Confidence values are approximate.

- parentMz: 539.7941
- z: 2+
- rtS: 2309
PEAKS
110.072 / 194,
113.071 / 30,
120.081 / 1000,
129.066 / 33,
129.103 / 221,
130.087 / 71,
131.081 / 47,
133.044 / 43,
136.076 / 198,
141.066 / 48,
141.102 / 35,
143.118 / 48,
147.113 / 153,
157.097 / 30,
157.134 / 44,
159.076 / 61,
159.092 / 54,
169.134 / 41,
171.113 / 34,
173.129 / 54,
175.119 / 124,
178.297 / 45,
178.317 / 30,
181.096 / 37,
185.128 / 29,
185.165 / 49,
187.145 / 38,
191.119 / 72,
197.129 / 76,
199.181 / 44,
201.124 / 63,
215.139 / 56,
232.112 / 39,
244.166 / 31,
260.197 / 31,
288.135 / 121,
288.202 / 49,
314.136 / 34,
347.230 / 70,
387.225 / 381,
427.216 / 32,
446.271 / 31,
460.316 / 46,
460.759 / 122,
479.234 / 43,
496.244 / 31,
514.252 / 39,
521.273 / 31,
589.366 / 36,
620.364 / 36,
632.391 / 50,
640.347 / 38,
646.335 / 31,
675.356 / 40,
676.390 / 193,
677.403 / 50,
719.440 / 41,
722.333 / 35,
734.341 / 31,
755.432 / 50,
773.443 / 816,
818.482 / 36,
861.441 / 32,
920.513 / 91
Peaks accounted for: 147.113 -> y1, 260.197 -> y2, 347.230 -> y3, 460.316 -> y4, 676.390 -> y6, 773.443 -> y7, 387.225 -> y7 2+, 920.513 -> y8, 460.759 -> y8 2+, 159.076 -> b2, 129.103 -> y1-H2O, 130.087 -> y1-NH3, 755.432 -> y7-H2O, 141.066 -> b2-H2O, 288.135 -> b3-H2O, 131.081 -> a2, 173.129 -> internal LS-CO, 201.124 -> internal LS, 314.136 -> internal PSE, 514.252 -> internal PSELS, 120.081 -> imm(F)
Candidate peptides: {"GTFPSELSLK": "confident"}
Chemical formula: C49H79N11O16
Precursor error: +2.8 ppm
Matched intensity: 64%
Residues whose order the peaks leave open: G1-T2, S5-E6

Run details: Protein cleavage by trypsin. Mass spectrometer: Orbitrap Fusion Lumos. Fragmentation method: HCD.